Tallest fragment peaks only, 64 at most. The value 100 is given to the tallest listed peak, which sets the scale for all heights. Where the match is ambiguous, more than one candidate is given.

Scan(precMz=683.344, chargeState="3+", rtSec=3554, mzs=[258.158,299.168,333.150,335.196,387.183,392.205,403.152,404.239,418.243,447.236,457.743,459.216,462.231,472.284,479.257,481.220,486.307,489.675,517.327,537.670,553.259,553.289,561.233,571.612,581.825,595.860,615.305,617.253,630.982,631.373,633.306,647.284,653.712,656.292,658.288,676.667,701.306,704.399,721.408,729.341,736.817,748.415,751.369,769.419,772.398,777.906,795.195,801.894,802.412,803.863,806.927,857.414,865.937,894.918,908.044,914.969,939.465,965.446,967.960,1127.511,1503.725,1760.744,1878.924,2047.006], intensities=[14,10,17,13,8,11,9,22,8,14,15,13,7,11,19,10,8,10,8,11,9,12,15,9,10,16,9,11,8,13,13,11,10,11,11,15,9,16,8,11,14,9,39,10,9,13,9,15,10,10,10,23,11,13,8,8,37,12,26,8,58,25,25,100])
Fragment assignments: 404.239 y3; 517.327 y4; 1503.725 y12; 801.894 y13 2+; 865.937 y14 2+; 939.465 y15 2+; 967.960 y16 2+; 857.414 y14-NH3 2+; 615.305 b6-NH3
Peptide matches:
1) IGFQVSELFDEEHLKEK, 0.90
Elemental formula: C93H142N22O30 | Matched intensity: 22% | Bonds covered: 7 of 16 | Order not shown by the fragments: S6-H13, K15-K17

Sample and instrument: Proteins were proteolysed with trypsin.